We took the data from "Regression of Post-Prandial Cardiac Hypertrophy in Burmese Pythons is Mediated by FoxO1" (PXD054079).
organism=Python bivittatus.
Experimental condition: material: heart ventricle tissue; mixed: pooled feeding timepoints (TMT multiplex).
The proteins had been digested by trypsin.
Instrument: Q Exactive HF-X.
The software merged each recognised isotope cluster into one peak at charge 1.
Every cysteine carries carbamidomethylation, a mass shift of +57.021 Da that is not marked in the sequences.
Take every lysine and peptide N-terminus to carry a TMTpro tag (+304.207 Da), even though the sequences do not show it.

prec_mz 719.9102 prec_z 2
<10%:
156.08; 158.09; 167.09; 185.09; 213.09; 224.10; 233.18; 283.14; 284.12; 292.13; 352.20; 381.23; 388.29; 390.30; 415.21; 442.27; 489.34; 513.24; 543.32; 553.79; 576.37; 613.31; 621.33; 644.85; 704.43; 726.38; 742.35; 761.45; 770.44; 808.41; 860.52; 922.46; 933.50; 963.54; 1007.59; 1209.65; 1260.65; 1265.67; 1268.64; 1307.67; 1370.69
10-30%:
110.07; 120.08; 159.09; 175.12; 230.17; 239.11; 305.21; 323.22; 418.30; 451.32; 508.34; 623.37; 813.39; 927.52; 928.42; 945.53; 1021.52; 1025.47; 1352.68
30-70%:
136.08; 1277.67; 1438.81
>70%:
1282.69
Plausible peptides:
1. IVNTAGFWAR	99%
Calculated monoisotopic mass: 1437.8053 Da
Precursor error: +0.4 ppm
Matched intensity: 24%
Cleavages seen: 6 of 9
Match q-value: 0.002
Protein's organism: Python bivittatus
Residues whose order the peaks leave open: T4-G6, W8-A9
What each peak is:
175.12	y1
808.41	y7
922.46	y8
1021.52	y9
418.30	b1
860.52	b6
1007.59	b7
158.09	y1-NH3
415.21	y3-NH3
390.30	a1
1438.81	prec
120.08	imm. F
159.09	imm. W
305.21	intact tag